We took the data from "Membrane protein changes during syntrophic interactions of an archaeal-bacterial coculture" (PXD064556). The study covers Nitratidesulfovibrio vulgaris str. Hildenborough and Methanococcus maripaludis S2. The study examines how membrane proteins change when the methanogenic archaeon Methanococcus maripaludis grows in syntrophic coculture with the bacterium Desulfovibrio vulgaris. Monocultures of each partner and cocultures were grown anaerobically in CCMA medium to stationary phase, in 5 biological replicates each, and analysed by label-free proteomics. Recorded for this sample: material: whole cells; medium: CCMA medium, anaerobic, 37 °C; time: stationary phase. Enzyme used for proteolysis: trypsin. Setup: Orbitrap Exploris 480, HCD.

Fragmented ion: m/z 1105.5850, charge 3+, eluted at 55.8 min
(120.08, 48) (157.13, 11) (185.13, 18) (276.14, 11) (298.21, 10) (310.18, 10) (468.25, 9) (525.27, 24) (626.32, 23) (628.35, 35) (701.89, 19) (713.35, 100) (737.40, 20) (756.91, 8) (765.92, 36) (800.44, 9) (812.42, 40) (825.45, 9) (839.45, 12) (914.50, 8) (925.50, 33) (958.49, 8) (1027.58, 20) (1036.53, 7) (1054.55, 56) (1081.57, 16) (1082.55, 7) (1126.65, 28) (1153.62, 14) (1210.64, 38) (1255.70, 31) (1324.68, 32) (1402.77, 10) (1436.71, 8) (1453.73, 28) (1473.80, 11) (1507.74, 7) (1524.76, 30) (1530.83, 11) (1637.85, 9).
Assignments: y2 at 310.18 | y4 at 468.25 | y5 at 525.27 | y6 at 626.32 | y7 at 713.35 | y8 at 812.42 | y9 at 925.50 | y10 at 1054.55 | y11 at 1153.62 | y12 at 1210.64 | y13 at 1324.68 | y14 at 1453.73 | y15 at 1524.76 | y16 at 1637.85 | b2 at 185.13 | b3 at 298.21 | b10 at 914.50 | b11 at 1027.58 | b12 at 1126.65 | b13 at 1255.70 | b13^2+ at 628.35 | b14 at 1402.77 | b14^2+ at 701.89 | b15 at 1473.80 | b15^2+ at 737.40 | b16 at 1530.83 | b16^2+ at 765.92 | b17^2+ at 839.45 | b22^2+ at 1081.57 | y10-18 at 1036.53 | y14-17 at 1436.71 | y15-17 at 1507.74 | b16-18^2+ at 756.91 | a2 at 157.13 | internal FAG at 276.14 | F immonium at 120.08
Candidate: ALLSATDKGGLVEFAGFLAENGVELVSTGGTYK
Match probability: 99%
Modifications: none | Molecular formula: C149H236N36O49 | Theoretical neutral mass: 3313.7082 Da | Mass error: +7.5 ppm | Share of listed intensity explained: 96% | Bonds covered: 23 of 32 | Protein: IMP cyclohydrolase, putative (DVU_3235, Q726C1) | Location: 9-41 | Taxon: Nitratidesulfovibrio vulgaris